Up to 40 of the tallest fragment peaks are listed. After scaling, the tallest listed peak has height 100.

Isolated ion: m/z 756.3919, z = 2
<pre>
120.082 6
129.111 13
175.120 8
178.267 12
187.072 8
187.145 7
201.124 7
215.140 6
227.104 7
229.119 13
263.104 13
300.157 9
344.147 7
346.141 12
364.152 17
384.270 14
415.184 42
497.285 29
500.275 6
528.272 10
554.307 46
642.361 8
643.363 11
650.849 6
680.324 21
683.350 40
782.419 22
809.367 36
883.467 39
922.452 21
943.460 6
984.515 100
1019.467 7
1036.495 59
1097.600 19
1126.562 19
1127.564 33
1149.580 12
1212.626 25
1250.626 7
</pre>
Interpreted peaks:
175.120: y1
497.285: y4
554.307: y5
683.350: y6
782.419: y7
883.467: y8
984.515: y9
1097.600: y10
1212.626: y11
187.072: b2
300.157: b3
415.184: b4
528.272: b5
500.275: a5
187.145: internal IT-CO
201.124: internal TV
215.140: internal IT
229.119: internal DI
344.147: internal DID
Candidate sequences:
* ADIDITTVEGPPQR, 0.99
Mods: none
Chemical formula: C64H106N18O24
Mass error: +4.3 ppm
Measured neutral mass: 1510.769 Da
Probable second peptide in the scan: FDTINLESTETSR [z=2] - b2 263.104, b3 364.152, y6 680.324, y7 809.367, y8 922.452, y9 1036.495, y10 1149.580, y11 1250.626

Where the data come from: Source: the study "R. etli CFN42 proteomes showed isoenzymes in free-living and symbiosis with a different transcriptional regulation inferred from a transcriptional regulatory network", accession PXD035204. Species sampled: Rhizobium etli CFN 42. Experimental condition: strain: CFN42; material: bacteroids from root nodules; setting: symbiosis with Phaseolus vulgaris; time: 18 days post-inoculation. The digesting enzyme was trypsin. Precursors were fragmented using HCD; instrument: LTQ.